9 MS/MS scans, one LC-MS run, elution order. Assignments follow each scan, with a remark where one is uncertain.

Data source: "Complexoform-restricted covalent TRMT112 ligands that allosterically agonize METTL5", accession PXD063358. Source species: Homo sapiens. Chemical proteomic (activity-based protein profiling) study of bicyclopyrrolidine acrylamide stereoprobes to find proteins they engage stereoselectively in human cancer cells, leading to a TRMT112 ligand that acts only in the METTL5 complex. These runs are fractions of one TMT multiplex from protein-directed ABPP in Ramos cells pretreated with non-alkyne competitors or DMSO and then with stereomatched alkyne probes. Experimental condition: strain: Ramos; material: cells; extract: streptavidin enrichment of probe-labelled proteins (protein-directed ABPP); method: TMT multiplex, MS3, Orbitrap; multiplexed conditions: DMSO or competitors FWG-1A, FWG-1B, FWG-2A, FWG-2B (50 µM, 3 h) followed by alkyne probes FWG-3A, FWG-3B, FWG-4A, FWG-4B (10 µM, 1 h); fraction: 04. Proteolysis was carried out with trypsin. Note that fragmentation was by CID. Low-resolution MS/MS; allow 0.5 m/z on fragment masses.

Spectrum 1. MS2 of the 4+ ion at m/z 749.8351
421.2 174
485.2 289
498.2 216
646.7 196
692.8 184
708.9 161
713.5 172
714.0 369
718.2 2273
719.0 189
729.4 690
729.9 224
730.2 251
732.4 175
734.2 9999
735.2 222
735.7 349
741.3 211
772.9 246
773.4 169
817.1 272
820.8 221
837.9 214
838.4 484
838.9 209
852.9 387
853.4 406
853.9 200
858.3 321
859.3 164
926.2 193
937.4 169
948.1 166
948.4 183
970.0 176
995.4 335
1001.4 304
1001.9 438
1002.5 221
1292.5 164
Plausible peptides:
* (tmtpro)-AAASGQPRPEM(ox)QC(cam)PAEHEEDM(ox)YR (0.90)
Peak annotations:
y11-H2O++ or y11-NH3++	718.2
y5	729.4
b13++	852.9
y7	995.4
y6	858.3
b16++	1001.4
y3	485.2
b12++	772.9
y7++	498.2
y6 isotope	859.3

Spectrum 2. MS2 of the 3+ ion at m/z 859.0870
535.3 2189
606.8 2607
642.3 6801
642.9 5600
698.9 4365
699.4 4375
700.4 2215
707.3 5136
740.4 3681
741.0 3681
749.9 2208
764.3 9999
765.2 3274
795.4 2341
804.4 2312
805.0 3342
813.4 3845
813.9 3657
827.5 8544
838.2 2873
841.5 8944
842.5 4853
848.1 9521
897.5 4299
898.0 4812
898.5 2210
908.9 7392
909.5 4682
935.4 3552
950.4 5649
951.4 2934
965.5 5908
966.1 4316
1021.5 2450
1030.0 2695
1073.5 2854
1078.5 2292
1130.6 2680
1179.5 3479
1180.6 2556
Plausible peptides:
* (tmtpro)-DHTPSQELALTQSVGGDSSADR (0.90)
Peak annotations:
y8	764.3
b9++	642.3
y10	950.4
y7	707.3
b10++	698.9
b12++	813.4
b15++	935.4
y12	1179.5
y8 isotope	765.2
y10 isotope	951.4
b8++	606.8
y12 isotope	1180.6
b17++	1021.5
b12-H2O++	804.4
y11	1078.5
b11++	749.9
y5	535.3

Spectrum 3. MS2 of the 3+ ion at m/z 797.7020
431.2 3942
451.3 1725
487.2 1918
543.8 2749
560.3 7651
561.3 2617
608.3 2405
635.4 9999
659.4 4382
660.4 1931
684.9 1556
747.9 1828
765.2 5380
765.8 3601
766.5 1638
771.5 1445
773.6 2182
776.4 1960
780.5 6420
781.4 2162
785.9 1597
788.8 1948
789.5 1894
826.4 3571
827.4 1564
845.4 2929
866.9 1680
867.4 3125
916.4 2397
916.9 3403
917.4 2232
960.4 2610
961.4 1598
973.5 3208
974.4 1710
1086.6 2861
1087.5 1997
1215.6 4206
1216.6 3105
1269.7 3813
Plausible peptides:
* (tmtpro)-ASM(ox)SEFLESEDGEVEQQR (0.99)
Peak annotations:
y4	560.3
y5	659.4
b8	1215.6
y3	431.2
b5	826.4
b14++	916.9
b6	973.5
b13++	867.4
b8 isotope	1216.6
y7	845.4
b7	1086.6
b7++	543.8
y4 isotope	561.3
y8	960.4
b8++	608.3
b7 isotope	1087.5
y5 isotope	660.4
b6++	487.2
b6 isotope	974.4
y8 isotope	961.4
b5 isotope	827.4

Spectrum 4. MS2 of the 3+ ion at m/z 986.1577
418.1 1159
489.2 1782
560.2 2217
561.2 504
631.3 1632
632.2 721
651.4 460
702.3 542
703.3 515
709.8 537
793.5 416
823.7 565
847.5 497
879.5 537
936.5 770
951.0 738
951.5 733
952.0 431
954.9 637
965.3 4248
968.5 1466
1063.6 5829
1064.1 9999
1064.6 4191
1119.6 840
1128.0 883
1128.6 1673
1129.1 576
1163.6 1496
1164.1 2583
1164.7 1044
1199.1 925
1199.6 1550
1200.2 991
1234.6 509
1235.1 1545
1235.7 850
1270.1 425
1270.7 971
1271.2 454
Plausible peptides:
* (ac)-M(ox)DLAAAAEPGAGSQHLEVRDEVAEK(tmtpro) (0.90)
Peak annotations:
y17++	1064.1
y19++	1164.1
b5	560.2
b4	489.2
b6	631.3
y20++	1199.6
y21++	1235.1
b3	418.1
y18++	1128.0
y18-NH3++ or y18-H2O++	1119.6
y14++	951.0
b6 isotope	632.2
y21+++	823.7
b7	702.3
y5	879.5
b5 isotope	561.2
y3	651.4
y22++	1270.1

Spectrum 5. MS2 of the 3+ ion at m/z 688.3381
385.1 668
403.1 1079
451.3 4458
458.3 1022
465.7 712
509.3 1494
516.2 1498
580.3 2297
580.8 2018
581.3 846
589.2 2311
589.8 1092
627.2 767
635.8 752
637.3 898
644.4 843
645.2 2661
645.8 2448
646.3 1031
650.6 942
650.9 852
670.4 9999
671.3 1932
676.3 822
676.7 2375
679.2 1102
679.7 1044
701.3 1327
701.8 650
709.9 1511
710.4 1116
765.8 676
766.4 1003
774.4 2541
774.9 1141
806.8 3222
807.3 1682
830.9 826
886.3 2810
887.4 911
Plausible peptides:
* (ac)-ASSDLEQLC(cam)SHVNEK(tmtpro) (0.99)
Peak annotations:
y1	451.3
b14++	806.8
b8	886.3
b6	645.2
y10++	774.4
y8++	645.8
y7++	589.2
y2	580.3
y9++	709.9
b5	516.2
y6++	509.3
b4	403.1
b8 isotope	887.4
y11++	830.9
b12-H2O++ or y3-H2O	676.3
b11++	635.8
y5++	465.7
b4-H2O	385.1

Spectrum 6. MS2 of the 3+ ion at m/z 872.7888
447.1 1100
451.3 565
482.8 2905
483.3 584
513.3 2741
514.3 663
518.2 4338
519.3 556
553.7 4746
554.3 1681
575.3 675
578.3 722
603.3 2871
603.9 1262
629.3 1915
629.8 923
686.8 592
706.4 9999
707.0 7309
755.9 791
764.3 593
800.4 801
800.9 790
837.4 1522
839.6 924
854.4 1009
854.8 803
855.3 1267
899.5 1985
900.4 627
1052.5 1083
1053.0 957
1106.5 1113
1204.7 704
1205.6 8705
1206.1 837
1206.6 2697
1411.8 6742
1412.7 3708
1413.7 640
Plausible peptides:
* (tmtpro)-SADGEEAAAVPGPPPEPQVPQLR (0.90)
Peak annotations:
y13++	706.4
b10	1205.6
y13	1411.8
b9++	553.7
b8++	518.2
y13 isotope	1412.7
b7++	482.8
b10++	603.3
y4	513.3
y11++	629.3
y7	837.4
b9	1106.5
b19++	1052.5
y14++	755.9
b3	578.3
y4 isotope	514.3
b5	764.3

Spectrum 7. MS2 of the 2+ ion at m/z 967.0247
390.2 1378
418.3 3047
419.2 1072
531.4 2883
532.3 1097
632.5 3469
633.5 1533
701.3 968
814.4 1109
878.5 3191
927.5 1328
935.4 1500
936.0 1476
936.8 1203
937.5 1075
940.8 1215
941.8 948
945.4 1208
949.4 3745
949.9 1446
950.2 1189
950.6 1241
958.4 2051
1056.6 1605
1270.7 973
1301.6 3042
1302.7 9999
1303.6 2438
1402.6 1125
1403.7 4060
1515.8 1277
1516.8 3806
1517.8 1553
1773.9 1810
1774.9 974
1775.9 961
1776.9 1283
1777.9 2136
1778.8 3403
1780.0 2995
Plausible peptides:
* (tmtpro)-LLTPAEEVLTEEER (0.90)
Peak annotations:
b3	632.5
b1	418.3
y11	1301.6
b2	531.4
b3 isotope	633.5
a1	390.2
y13	1515.8
y12	1402.6
b2 isotope	532.3
b1 isotope	419.2
b9	1270.7

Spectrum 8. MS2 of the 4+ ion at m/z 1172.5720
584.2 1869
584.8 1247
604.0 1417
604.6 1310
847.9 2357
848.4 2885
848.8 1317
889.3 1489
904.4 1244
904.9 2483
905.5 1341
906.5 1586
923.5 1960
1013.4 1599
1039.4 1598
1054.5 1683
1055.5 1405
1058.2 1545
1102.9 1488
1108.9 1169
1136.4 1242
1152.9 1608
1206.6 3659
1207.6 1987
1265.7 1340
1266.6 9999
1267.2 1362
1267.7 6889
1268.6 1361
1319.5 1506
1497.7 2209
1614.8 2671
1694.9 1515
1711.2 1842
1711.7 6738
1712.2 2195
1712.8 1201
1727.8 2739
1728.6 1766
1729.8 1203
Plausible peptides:
* (tmtpro)-SESGEEMLVPFQDTPVEVEQNTELPDYLPEDESPTK(tmtpro) (0.60)
Peak annotations:
b9	1266.6
y27++	1711.7
y8	1206.6
y12++	847.9
b24++	1497.7
y8 isotope	1207.6
b6	923.5
b7	1054.5
y12	1694.9
y20++ or y9	1319.5
y8++	604.0
b7 isotope	1055.5
b6-H2O	905.5

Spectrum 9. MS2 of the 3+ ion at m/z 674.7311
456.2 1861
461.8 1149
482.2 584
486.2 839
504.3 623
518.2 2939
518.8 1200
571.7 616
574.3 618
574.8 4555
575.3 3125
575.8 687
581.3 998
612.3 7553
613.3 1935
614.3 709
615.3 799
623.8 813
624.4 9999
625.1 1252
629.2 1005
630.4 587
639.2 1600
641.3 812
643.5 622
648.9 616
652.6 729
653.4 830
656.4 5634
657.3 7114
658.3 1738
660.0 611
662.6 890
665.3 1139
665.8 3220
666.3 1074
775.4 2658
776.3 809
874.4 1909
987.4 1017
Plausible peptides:
* (tmtpro)-LLPM(ox)FIIVVPGM(ox)ISR (0.60)
Peak annotations:
y11++ or b8++	624.4
b7++	574.8
y7 or b4	775.4
y8	874.4
y9	987.4
y4-H2O	504.3